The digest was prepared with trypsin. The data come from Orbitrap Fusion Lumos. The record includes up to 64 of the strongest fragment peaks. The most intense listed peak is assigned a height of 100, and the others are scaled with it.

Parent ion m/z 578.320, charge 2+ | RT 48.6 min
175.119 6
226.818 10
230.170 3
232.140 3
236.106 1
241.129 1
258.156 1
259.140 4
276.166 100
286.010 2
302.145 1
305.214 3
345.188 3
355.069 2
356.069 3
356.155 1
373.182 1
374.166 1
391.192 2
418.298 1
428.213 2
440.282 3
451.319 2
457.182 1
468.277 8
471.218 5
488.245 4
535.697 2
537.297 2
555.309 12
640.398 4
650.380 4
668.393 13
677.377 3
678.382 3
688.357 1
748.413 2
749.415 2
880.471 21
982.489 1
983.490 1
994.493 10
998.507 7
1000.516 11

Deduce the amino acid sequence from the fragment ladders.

Precursor m/z 578.320, charge 2+, neutral mass 1154.625 Da.

y series, C-terminal end first, starting from the mass of water plus a proton (19.018):
y1 175.119: +156.101 = R
y2 276.166: +101.047 = T
y3 391.192: +115.026 = a mass that would fit D
y4 488.245: +97.053 = P
y6 688.357: +200.112 = a mass that would fit L/I + S, or T + V
The whole peptide (MH+) lies 467.28 above the last y ion, matching Y with the terminal +304.21

From the N-terminus, the b series, with one proton (1.007) as its origin:
b1 468.277: +467.270 = Y with the terminal +304.21
b2 555.309: +87.032 = S
b3 668.393: +113.084 = L/I
b5 880.471: +212.078 = a mass that would fit D + P
From the last b ion to the whole peptide (MH+ - H2O): 257.15 = a mass that would fit R + T

Partial sequence: [TMTpro]-YSLP[gap 115.026]TR. L is written for L/I.

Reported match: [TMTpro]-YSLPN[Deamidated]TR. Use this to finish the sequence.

115.026: N[Deamidated], 115.027 by calculation
Its calculated mass is 1154.626 Da, and the precursor gives 1154.625.

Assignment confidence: 99%
Peak labels: 175.119 y1 | 258.156 y2-H2O | 259.140 y2-NH3 | 276.166 y2 | 305.214 intact tag | 373.182 y3-H2O | 374.166 y3-NH3 | 391.192 y3 | 440.282 a1 | 468.277 b1 | 471.218 y4-NH3 | 488.245 y4 | 537.297 b2-H2O | 555.309 b2 | 640.398 a3 | 650.380 b3-H2O | 668.393 b3 | 688.357 y6 | 880.471 b5